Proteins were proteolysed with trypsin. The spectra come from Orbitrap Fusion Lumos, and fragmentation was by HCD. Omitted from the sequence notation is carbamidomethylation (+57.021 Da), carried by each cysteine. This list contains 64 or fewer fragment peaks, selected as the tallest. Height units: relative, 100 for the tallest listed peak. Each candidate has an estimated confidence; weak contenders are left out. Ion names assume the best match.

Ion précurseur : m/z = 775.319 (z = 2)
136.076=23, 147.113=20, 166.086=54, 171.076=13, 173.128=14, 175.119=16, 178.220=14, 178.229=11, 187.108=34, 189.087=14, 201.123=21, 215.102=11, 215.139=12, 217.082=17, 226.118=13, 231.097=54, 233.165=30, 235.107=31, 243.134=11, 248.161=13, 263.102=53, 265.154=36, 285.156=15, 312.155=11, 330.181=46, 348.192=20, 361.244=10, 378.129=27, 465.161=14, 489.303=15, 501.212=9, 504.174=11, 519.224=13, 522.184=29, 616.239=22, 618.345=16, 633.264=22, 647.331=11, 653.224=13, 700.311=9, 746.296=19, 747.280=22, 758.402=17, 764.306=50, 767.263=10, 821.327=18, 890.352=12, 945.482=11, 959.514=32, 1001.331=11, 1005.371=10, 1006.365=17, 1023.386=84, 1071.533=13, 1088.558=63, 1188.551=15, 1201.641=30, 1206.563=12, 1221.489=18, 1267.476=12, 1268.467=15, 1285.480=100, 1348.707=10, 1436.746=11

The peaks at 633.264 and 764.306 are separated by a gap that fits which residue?
The residue matching the gap of 131.042 is methionine (M), residue mass 131.040.

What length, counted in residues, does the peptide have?
Number of residues: 14.

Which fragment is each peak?
y1 166.086; y2 265.154; b3 285.156; b5 519.224; b6 633.264; b7 764.306; b8 821.327; b10 1023.386; b12 1285.480; b5-H2O 501.212; b6-NH3 616.239; b7-CH4SO 700.311; b7-H2O 746.296; b7-NH3 747.280; b9-H2O 890.352; b10-H2O 1005.371; b10-NH3 1006.365; b12-CH4SO 1221.489; b12-H2O 1267.476; DFD internal 378.129; SDFD internal 465.161

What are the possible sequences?
VGQSM(ox)NMGSDFDVF (prob. 0.99)

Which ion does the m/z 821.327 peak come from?
At m/z 821.327 the ion is b8, which denotes the first 8 residues (VGQSMNMG), charge 1+.